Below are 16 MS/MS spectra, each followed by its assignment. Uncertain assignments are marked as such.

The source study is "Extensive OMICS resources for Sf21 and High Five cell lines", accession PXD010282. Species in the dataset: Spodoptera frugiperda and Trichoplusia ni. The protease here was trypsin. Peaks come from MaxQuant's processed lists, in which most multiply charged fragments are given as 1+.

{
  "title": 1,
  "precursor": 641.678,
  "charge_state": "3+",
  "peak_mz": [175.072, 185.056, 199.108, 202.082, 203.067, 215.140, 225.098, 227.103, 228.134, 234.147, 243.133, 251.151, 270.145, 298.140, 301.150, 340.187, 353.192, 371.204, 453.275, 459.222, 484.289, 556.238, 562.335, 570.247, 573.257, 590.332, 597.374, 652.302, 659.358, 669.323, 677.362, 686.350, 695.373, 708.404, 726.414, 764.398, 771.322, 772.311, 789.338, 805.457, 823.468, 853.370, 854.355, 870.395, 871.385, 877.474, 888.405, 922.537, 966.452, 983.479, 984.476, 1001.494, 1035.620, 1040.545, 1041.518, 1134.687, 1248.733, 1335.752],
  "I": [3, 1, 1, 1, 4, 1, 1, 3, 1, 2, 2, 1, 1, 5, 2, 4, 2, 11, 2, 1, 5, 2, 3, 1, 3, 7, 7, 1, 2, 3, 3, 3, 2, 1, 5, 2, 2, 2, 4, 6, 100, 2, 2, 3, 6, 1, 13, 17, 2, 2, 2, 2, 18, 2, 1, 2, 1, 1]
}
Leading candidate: DSLNGTSNVLVPEIIHSK
Confidence: 99%
Monoisotopic mass: 1922.0109 Da; Species: Trichoplusia ni
Fragment annotation:
ion	m/z
a2	175.072
b2-H2O	185.056
PE-CO internal	199.108
SN internal	202.082
b2	203.067
EI-CO internal	215.140
HS internal	225.098
PE internal	227.103
LN internal	228.134
y2	234.147
EI internal	243.133
IH internal	251.151
b3-H2O	298.140
SNV internal	301.150
PEI internal	340.187
y3-H2O	353.192
y3	371.204
PEII internal	453.275
y4	484.289
b6-H2O	570.247
PEIIH internal	590.332
y5	597.374
PEIIHS internal	677.362
y6-H2O	708.404
y6	726.414
b8-H2O	771.322
b8-NH3	772.311
b8	789.338
y7-H2O	805.457
y7	823.468
b9-H2O	870.395
b9-NH3	871.385
b9	888.405
y8	922.537
b10-H2O	983.479
b10	1001.494
y9	1035.620
y10	1134.687
y11	1248.733

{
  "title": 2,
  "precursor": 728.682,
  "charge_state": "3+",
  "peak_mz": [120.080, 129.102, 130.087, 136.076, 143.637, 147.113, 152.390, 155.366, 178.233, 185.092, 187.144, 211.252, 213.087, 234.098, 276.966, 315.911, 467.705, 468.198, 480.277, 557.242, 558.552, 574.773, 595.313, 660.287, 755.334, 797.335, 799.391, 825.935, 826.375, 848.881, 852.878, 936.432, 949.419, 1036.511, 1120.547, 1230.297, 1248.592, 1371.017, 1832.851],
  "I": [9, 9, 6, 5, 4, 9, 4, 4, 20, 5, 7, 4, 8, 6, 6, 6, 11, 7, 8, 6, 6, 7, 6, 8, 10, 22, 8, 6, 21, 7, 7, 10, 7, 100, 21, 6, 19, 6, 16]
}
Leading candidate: ITHHYFHPDPLAC[+57.0215]DFSVK
Confidence: 99%
Monoisotopic mass: 2183.0258 Da; Species: Trichoplusia ni
Fragment annotation:
ion	m/z
F immonium	120.080
y1-H2O	129.102
y1-NH3	130.087
Y immonium	136.076
y1	147.113
PD-CO internal	185.092
a2	187.144
PD internal	213.087
y4	480.277
PLAC[+57.0215]D internal	557.242
b9(2+)	574.773
y5	595.313
y6	755.334
b6	799.391
y7	826.375
b14(2+)	852.878
b7	936.432
y9	1036.511
y11	1248.592
y15	1832.851

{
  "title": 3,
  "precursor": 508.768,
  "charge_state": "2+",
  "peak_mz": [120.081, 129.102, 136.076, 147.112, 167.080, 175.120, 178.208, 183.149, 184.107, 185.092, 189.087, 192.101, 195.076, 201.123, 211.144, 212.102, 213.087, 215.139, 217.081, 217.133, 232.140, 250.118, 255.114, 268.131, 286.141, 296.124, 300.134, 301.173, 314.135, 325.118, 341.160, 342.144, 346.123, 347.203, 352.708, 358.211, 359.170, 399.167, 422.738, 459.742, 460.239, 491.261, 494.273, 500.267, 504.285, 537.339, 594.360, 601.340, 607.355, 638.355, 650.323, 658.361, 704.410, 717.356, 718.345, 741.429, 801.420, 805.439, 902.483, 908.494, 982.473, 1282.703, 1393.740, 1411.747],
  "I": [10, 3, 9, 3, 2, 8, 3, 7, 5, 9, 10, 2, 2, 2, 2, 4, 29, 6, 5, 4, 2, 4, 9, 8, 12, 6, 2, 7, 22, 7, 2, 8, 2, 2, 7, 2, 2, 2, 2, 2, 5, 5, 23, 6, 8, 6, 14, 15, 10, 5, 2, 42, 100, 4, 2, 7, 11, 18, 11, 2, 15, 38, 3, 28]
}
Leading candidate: NPFGPPM[+15.9949]LK
Confidence: 99%
Monoisotopic mass: 1015.5161 Da; Species: Trichoplusia ni
Fragment annotation:
ion	m/z
F immonium	120.081
y1-H2O	129.102
y1	147.112
a2	184.107
b2-NH3	195.076
b2	212.102
y5(2+)	301.173
b3-H2O	341.160
b3-NH3	342.144
b3	359.170
b4-NH3	399.167
y4	504.285
y5-CH4SO	537.339
y6-CH4SO	594.360
y5	601.340
y6	658.361
y7-CH4SO	741.429
y7	805.439
y8	902.483

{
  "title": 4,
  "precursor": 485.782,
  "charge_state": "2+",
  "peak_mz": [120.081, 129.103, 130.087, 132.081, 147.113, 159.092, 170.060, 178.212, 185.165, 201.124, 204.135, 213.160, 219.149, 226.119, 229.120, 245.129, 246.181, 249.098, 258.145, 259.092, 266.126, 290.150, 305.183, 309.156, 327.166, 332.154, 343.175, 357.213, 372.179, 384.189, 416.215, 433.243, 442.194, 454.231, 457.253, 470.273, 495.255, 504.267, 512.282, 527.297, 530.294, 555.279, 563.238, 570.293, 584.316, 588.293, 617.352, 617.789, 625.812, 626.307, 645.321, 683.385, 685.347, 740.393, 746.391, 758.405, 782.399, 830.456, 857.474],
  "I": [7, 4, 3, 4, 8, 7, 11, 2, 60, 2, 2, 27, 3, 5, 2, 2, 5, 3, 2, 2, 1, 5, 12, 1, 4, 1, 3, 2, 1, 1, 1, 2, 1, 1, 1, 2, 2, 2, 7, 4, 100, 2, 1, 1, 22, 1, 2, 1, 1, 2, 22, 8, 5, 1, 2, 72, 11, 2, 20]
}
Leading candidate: IVIDPQTGK
Confidence: 99%
Monoisotopic mass: 969.5495 Da
Fragment annotation:
ion	m/z
y1-H2O	129.103
y1-NH3	130.087
y1	147.113
a2	185.165
ID-CO internal	201.124
y2	204.135
b2	213.160
PQ internal	226.119
ID internal	229.120
y3	305.183
PQT-H2O internal	309.156
PQT internal	327.166
PQTG internal	384.189
y4-NH3	416.215
y4	433.243
DPQT internal	442.194
IDPQ internal	454.231
y5-H2O	512.282
y5	530.294
y6	645.321
y7-H2O	740.393
y7	758.405
y8	857.474

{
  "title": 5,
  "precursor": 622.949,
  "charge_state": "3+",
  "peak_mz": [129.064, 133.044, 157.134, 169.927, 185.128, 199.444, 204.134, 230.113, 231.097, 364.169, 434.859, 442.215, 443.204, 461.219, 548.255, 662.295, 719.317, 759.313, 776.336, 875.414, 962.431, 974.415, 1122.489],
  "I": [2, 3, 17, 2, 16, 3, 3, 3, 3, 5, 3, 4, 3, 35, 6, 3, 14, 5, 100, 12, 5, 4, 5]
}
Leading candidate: ALTETTQC[+57.0215]SVGGNSPC[+57.0215]GK
Confidence: 99%
Monoisotopic mass: 1865.8248 Da; Species: Trichoplusia ni
Fragment annotation:
ion	m/z
C(cam) immonium	133.044
a2	157.134
b2	185.128
y2	204.134
TQ internal	230.113
TE internal	231.097
y3	364.169
y4	461.219
y5	548.255
y6	662.295
y7	719.317
y8-NH3	759.313
y8	776.336
y9	875.414
y10	962.431
b9-H2O	974.415

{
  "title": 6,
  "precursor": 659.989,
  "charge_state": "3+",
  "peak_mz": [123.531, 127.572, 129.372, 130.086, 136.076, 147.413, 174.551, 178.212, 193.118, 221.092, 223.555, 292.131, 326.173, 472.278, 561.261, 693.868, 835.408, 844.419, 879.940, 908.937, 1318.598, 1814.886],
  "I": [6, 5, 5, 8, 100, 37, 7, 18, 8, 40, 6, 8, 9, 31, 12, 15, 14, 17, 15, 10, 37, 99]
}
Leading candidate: YGANADLRDEDGKTPLDK
Confidence: 90%
Monoisotopic mass: 1976.9439 Da
Fragment annotation:
ion	m/z
y1-NH3	130.086
Y immonium	136.076
b2	221.092
b3	292.131
PLD internal	326.173
y4	472.278
y12(2+)	693.868
y15-NH3(2+)	835.408
y17	1814.886

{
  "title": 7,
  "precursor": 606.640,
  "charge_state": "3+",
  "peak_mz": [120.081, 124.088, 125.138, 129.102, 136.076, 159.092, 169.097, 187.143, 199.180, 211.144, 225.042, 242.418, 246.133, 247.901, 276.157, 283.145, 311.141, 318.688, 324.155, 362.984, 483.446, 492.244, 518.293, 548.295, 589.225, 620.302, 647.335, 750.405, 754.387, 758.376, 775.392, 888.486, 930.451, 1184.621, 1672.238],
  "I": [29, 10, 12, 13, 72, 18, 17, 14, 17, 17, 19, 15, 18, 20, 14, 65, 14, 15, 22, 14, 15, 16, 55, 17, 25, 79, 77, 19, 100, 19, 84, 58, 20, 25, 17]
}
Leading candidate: FYPPEPAQLQEELTR
Confidence: 90%
Monoisotopic mass: 1816.8996 Da
Fragment annotation:
ion	m/z
F immonium	120.081
Y immonium	136.076
PA internal	169.097
a2	283.145
b2	311.141
PPE internal	324.155
PPEPA internal	492.244
y4	518.293
PPEPAQ internal	620.302
y5	647.335
y13(2+)	754.387
y6-NH3	758.376
y6	775.392
y7	888.486
b8	930.451
y10	1184.621

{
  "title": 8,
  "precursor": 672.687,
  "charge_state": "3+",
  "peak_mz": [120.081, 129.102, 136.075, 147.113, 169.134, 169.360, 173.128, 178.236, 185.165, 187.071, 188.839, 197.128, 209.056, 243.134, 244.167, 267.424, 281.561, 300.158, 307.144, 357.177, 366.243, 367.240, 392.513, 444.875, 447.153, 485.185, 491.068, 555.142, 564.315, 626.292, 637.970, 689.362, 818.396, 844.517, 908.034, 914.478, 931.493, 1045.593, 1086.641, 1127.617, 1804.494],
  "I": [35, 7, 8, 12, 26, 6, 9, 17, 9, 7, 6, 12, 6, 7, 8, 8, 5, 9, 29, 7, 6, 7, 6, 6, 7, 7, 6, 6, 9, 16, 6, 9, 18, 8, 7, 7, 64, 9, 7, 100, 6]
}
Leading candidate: LVSDNNFVPVLEWDQLK
Confidence: 90%
Monoisotopic mass: 2015.0364 Da; Species: Trichoplusia ni
Fragment annotation:
ion	m/z
F immonium	120.081
y1-H2O	129.102
y1	147.113
VP-CO internal	169.134
a2	185.165
VP internal	197.128
LE internal	243.134
DQL internal	357.177
y9(2+)	564.315
y5	689.362
y6	818.396
y7-NH3	914.478
y7	931.493
y9	1127.617

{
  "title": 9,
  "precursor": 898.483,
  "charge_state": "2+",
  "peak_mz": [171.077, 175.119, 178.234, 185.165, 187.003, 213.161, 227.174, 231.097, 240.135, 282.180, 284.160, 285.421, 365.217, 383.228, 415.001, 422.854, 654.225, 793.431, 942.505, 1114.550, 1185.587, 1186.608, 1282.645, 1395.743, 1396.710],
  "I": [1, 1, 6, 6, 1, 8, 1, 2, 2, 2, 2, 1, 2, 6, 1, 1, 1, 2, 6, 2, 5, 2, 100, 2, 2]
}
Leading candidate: IVSTLPAGDQYSILYR
Confidence: 90%
Monoisotopic mass: 1794.9516 Da; Species: Trichoplusia ni
Fragment annotation:
ion	m/z
y1	175.119
a2	185.165
b2	213.161
IL internal	227.174
b3-H2O	282.180
b4-H2O	383.228
y7	942.505
y9	1114.550
y10	1185.587
y11	1282.645
y12	1395.743

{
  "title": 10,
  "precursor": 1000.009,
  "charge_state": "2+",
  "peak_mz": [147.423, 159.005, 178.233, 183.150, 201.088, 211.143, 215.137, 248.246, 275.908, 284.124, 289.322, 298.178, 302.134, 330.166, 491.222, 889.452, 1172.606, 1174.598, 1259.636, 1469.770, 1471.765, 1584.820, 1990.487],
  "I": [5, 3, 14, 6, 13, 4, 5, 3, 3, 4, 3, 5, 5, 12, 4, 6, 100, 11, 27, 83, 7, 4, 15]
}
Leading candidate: AETLDPLSPSVNSQANISR
Confidence: 90%
Monoisotopic mass: 1998.0018 Da; Species: Trichoplusia ni
Fragment annotation:
ion	m/z
PL-CO internal	183.150
b2	201.088
PL internal	211.143
b3-H2O	284.124
PLS internal	298.178
b3	302.134
TLD internal	330.166
y8	889.452
y11	1172.606
y12	1259.636
y14	1469.770
y15	1584.820

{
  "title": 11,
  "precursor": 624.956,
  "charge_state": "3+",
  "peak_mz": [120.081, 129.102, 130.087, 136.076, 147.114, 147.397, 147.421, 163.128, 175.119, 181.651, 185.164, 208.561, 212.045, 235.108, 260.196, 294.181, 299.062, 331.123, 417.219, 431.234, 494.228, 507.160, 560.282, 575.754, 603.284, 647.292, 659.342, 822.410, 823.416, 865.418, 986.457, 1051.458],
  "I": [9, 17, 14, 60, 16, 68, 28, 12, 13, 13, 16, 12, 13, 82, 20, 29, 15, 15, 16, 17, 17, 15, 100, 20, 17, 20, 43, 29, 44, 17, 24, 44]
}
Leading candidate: FREMTQEEYVEQQR
Confidence: 90%
Monoisotopic mass: 1871.8472 Da
Fragment annotation:
ion	m/z
F immonium	120.081
Y immonium	136.076
y1	175.119
y3	431.234
y4	560.282
b5-H2O	647.292
y5	659.342
y6	822.410
b8	1051.458

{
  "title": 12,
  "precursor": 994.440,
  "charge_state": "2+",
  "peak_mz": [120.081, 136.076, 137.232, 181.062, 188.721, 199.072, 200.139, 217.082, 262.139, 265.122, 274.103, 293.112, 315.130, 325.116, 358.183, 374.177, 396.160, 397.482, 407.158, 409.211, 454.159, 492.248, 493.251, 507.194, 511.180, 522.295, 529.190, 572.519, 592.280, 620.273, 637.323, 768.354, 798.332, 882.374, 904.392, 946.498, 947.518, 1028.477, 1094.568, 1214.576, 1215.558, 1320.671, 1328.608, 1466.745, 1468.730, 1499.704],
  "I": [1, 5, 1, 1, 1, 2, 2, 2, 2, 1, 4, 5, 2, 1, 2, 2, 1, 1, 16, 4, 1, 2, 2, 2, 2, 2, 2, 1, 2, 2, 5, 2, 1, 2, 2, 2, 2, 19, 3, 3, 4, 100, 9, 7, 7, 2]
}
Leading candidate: ESGSEGINWPYMDLFDK
Confidence: 99%
Monoisotopic mass: 1986.8669 Da; Species: Trichoplusia ni
Fragment annotation:
ion	m/z
F immonium	120.081
Y immonium	136.076
b2-H2O	199.072
b2	217.082
y2	262.139
b3	274.103
y3	409.211
PYMD internal	507.194
y4	522.295
b6-H2O	529.190
PYMDL internal	620.273
y5	637.323
y6	768.354
y8	1028.477
y9	1214.576
y10	1328.608

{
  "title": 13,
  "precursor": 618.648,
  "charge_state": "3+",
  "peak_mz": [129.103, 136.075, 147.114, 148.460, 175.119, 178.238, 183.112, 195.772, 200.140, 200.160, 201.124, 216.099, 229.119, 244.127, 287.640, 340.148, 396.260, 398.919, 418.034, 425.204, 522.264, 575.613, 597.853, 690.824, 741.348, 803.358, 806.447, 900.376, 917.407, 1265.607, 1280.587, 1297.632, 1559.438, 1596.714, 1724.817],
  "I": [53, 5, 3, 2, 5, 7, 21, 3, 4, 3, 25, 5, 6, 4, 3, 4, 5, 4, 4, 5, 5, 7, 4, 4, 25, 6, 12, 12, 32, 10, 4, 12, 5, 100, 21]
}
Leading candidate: EVEAKPGLINTNYYDK
Confidence: 90%
Monoisotopic mass: 1852.9207 Da; Species: Trichoplusia ni
Fragment annotation:
ion	m/z
y1-H2O	129.103
Y immonium	136.075
y1	147.114
a2	201.124
b2	229.119
y2-H2O	244.127
b3-H2O	340.148
KPGL internal	396.260
y3	425.204
y6	803.358
b8-H2O	806.447
y7-NH3	900.376
y7	917.407
y11	1297.632

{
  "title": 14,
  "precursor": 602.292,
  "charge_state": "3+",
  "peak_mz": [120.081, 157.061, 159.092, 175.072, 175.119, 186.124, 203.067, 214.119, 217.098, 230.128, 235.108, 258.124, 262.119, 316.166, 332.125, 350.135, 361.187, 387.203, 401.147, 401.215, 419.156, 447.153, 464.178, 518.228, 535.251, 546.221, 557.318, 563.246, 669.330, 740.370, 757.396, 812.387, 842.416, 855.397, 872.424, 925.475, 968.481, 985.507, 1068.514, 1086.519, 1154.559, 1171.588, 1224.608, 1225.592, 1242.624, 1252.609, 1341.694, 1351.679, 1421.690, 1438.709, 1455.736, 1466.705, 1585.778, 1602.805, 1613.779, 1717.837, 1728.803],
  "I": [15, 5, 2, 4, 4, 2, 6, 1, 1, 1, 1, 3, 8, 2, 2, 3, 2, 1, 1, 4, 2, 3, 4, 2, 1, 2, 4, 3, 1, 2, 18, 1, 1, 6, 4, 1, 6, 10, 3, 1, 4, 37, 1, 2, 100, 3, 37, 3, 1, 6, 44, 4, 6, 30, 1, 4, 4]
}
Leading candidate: SDFNVAWLDAERPER
Confidence: 99%
Monoisotopic mass: 1803.8540 Da; Species: Trichoplusia ni
Fragment annotation:
ion	m/z
F immonium	120.081
W immonium	159.092
a2	175.072
y1	175.119
NV-CO internal	186.124
b2	203.067
NV internal	214.119
AW-CO internal	230.128
AW internal	258.124
FN internal	262.119
b3-H2O	332.125
b3	350.135
FNV internal	361.187
y3	401.215
b4-NH3	447.153
b4	464.178
a5	535.251
b5-NH3	546.221
y4	557.318
b5	563.246
y5-NH3	669.330
y6-NH3	740.370
y6	757.396
y7-NH3	855.397
y7	872.424
y8-NH3	968.481
y8	985.507
y9-NH3	1154.559
y9	1171.588
y10-H2O	1224.608
y10-NH3	1225.592
y10	1242.624
y11	1341.694
y12-NH3	1438.709
y12	1455.736
y13-NH3	1585.778
y13	1602.805
y14	1717.837

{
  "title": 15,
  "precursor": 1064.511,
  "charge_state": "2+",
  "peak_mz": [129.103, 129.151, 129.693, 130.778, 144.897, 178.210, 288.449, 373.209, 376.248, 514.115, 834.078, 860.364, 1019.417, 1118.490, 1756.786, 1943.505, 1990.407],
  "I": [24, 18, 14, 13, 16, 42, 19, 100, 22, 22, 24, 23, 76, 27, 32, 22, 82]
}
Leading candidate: KLPLDNSQNVSNDQSDPEK
Confidence: 60%
Fragment annotation:
ion	m/z
y1-H2O	129.103
y3	373.209
y9	1019.417
y10	1118.490

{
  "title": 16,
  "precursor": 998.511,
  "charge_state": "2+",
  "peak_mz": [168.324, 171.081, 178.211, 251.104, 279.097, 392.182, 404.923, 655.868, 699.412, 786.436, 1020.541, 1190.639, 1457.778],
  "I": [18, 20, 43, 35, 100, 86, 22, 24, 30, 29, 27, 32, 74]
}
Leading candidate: DYLM[+15.9949]PGLAVYASPENLVK
Confidence: 90%
Monoisotopic mass: 1995.0023 Da; Species: Trichoplusia ni
Fragment annotation:
ion	m/z
a2	251.104
b2	279.097
b3	392.182
y6	699.412
y7	786.436
y9	1020.541
y11	1190.639
y14	1457.778